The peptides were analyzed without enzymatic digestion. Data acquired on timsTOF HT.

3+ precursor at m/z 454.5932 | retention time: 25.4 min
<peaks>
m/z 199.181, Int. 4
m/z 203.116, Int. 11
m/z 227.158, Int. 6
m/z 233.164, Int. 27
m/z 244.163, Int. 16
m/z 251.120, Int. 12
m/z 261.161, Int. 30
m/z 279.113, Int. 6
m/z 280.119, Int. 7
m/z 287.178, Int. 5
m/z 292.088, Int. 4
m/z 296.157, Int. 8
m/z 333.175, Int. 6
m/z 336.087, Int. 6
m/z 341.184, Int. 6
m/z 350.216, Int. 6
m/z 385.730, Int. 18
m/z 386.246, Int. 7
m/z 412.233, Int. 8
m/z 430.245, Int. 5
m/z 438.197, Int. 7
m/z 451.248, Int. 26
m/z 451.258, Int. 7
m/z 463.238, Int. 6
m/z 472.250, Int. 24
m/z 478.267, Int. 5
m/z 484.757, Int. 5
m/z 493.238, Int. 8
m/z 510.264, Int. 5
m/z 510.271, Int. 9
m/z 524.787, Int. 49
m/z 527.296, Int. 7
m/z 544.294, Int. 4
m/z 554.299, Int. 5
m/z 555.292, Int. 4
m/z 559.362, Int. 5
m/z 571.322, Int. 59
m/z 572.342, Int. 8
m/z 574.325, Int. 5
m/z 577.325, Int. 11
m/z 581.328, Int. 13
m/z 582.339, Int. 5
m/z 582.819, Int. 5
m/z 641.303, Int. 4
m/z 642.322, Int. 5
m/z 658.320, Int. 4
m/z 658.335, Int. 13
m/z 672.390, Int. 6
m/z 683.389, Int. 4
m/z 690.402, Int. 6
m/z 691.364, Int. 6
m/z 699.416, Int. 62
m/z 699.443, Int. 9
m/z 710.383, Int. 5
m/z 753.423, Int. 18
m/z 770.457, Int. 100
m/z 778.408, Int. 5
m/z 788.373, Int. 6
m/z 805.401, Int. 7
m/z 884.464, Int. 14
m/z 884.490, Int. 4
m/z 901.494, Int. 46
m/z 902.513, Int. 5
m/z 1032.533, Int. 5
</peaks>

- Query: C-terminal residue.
  The residue is lysine (K).

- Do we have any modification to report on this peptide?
  No, there is none to report.

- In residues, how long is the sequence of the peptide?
  The peptide has 12 residues.

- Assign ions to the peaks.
  y2: 244.163
y4: 472.250
y5: 571.322
y6: 699.416
y6^2+: 350.216
y7: 770.457
y7^2+: 385.730
y8: 901.494
y8^2+: 451.248
y9^2+: 524.787
y10^2+: 581.328
y3-NH3: 341.184
y5-NH3: 554.299
y7-NH3: 753.423
y8-NH3: 884.464
internal-LF-CO: 233.164
internal-LF: 261.161
internal-LFMA: 463.238

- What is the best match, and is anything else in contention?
  #1 SILFMAKVNNPK	0.99

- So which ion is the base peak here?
  For m/z 770.457, the assignment is y7: the last 7 residues (AKVNNPK), charge 1+.

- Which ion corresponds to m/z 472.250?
  For m/z 472.250, the assignment is y4: the last 4 residues (NNPK), charge 1+.

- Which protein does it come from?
  Serine protease inhibitor A3K (Serpina3k, P07759), residues 407 to 418.

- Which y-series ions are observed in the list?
  y2, y4, y5, y6, y7, y8, y9 and y10.